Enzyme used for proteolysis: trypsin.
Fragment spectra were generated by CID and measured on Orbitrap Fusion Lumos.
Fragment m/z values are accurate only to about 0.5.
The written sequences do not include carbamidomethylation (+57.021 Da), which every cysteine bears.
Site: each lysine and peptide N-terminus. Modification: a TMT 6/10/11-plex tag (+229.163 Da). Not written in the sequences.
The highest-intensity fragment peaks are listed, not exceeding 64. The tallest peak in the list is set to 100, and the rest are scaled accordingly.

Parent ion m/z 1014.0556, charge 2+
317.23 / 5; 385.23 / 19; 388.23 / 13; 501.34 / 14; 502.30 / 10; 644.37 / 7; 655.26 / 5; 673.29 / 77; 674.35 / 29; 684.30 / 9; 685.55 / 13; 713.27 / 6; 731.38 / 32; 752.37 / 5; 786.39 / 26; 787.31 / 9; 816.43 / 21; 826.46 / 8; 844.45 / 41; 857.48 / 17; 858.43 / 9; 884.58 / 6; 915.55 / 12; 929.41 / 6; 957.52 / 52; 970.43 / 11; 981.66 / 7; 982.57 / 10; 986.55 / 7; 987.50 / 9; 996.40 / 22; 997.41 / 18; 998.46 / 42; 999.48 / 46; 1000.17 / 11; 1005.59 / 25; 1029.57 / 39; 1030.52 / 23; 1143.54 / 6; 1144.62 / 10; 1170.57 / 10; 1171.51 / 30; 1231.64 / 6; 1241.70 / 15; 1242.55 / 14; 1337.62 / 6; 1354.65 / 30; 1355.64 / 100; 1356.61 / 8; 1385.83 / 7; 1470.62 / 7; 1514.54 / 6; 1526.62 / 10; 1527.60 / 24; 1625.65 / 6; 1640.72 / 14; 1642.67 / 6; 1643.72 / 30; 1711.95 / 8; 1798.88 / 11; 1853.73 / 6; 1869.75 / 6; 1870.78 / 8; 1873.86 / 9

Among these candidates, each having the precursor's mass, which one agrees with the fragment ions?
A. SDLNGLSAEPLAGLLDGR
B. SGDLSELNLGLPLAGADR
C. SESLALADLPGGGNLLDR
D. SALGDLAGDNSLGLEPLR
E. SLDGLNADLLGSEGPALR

D, namely SALGDLAGDNSLGLEPLR. Matched b and y ions: 2 for A, 3 for B, 1 for C, 17 for D and 6 for E.

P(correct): 99%
Annotated peaks:
b1: 317.23
y3: 385.23
b2: 388.23
b3: 501.34
b5-H2O: 655.26
b5: 673.29
b5 isotope: 674.35
y6: 684.30
b6: 786.39
b6 isotope: 787.31
b7: 857.48
b7 isotope: 858.43
y8: 884.58
y9-NH3: 981.66
y9: 998.46
b9: 1029.57
b9 isotope: 1030.52
b10: 1143.54
y11: 1170.57
y12: 1241.70
y12 isotope: 1242.55
y13-NH3: 1337.62
y13: 1354.65
y15: 1526.62
b15-NH3: 1625.65